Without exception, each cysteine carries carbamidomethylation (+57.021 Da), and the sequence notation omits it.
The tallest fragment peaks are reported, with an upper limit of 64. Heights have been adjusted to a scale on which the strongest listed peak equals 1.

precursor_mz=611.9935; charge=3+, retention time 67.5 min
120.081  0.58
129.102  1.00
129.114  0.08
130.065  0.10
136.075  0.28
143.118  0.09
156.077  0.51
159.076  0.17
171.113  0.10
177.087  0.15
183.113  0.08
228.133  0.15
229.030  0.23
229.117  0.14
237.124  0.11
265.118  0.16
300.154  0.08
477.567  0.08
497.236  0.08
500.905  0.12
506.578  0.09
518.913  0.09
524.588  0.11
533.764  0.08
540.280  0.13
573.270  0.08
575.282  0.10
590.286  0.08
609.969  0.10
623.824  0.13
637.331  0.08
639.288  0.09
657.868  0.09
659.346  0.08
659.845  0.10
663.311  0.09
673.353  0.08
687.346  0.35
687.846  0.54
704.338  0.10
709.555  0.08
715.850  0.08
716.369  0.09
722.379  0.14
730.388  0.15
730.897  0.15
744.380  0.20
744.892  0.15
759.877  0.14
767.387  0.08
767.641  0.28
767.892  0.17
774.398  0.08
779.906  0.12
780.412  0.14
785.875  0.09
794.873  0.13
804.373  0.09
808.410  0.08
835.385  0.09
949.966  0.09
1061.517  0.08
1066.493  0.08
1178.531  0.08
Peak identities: y2 +AS at 177.09, b11²⁺ at 623.82, b12²⁺ +A at 659.35, b13²⁺ +G at 687.85, b14²⁺ +I at 744.38, b15²⁺ +A at 779.91, y2-H2O at 159.08, imm(F) at 120.08, imm(R) at 129.11, b12²⁺ 13C at 659.85, b15²⁺ 13C at 780.41
Best candidate: KFGRVDVAVNCAGIAVAS 90%
Formula: C79H132N24O24S | Precursor mass error: +1.1 ppm | Intensity explained: 23% | Cleavages seen: 6 of 17 | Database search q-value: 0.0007 | Species: Homo sapiens

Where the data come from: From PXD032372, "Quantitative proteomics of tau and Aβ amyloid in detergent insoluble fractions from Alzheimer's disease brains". The sample under study is from Homo sapiens. Sample conditions: material: frontal cortex; clinical group: Alzheimer's disease. Protein cleavage by Lys-N. Instrument and fragmentation method: Orbitrap Eclipse, HCD.